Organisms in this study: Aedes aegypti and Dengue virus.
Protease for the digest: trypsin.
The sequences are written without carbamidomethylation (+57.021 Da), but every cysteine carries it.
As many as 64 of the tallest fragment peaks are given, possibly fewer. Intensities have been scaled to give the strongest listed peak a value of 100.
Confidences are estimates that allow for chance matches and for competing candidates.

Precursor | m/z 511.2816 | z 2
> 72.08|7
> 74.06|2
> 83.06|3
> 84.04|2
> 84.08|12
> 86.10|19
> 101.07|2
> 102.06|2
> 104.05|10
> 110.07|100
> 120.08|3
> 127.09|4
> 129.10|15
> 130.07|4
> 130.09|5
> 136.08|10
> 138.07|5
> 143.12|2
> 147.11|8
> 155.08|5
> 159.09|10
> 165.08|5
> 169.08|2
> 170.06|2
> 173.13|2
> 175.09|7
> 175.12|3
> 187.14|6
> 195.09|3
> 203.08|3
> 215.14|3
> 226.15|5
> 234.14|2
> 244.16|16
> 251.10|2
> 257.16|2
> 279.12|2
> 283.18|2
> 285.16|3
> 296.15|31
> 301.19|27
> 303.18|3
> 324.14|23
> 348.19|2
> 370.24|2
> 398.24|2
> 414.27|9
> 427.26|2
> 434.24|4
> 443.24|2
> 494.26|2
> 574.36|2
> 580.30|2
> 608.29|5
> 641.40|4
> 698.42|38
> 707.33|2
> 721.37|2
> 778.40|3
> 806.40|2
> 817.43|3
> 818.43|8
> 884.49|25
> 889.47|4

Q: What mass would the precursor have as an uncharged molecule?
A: That works out to 1020.549 Da: (m/z − 1.00728) × 2.

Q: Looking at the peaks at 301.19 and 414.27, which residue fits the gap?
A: The gap is 113.08, which matches leucine or isoleucine (L/I), residue mass 113.08.

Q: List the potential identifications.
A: HWGGGLLGPK, probability 0.99

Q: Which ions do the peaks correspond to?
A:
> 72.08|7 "?"
> 74.06|2 "?"
> 83.06|3 "?"
> 84.04|2 "?"
> 84.08|12 "K-NH3 immonium"
> 86.10|19 "L/I immonium"
> 101.07|2 "?"
> 102.06|2 "?"
> 104.05|10 "?"
> 110.07|100 "H immonium"
> 120.08|3 "?"
> 127.09|4 "int. GP-CO"
> 129.10|15 "y1-H2O"
> 130.07|4 "?"
> 130.09|5 "y1-NH3"
> 136.08|10 "?"
> 138.07|5 "?"
> 143.12|2 "?"
> 147.11|8 "y1"
> 155.08|5 "int. GP"
> 159.09|10 "W immonium"
> 165.08|5 "?"
> 169.08|2 "?"
> 170.06|2 "?"
> 173.13|2 "?"
> 175.09|7 "?"
> 175.12|3 "?"
> 187.14|6 "?"
> 195.09|3 "?"
> 203.08|3 "?"
> 215.14|3 "?"
> 226.15|5 "y2-H2O"
> 234.14|2 "?"
> 244.16|16 "y2"
> 251.10|2 "?"
> 257.16|2 "?"
> 279.12|2 "?"
> 283.18|2 "y3-H2O"
> 285.16|3 "int. GGGL"
> 296.15|31 "a2"
> 301.19|27 "y3"
> 303.18|3 "?"
> 324.14|23 "b2"
> 348.19|2 "?"
> 370.24|2 "?"
> 398.24|2 "?"
> 414.27|9 "y4"
> 427.26|2 "?"
> 434.24|4 "y9-NH3^2"
> 443.24|2 "?"
> 494.26|2 "?"
> 574.36|2 "?"
> 580.30|2 "a6"
> 608.29|5 "b6"
> 641.40|4 "?"
> 698.42|38 "y8"
> 707.33|2 "?"
> 721.37|2 "b7"
> 778.40|3 "b8"
> 806.40|2 "?"
> 817.43|3 "?"
> 818.43|8 "?"
> 884.49|25 "y9"
> 889.47|4 "?"

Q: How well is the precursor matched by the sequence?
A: Error -1.8 ppm vs. calculated m/z 511.2825.

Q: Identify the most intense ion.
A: The ion H immonium accounts for m/z 110.07: the immonium ion of histidine.

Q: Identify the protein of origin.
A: 60S ribosomal protein L7a (AaeL_AAEL005722, Q0IFE0, Aedes aegypti), residues 319 to 328; number of other genes with the same peptide: 1.

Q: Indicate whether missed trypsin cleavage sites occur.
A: None present.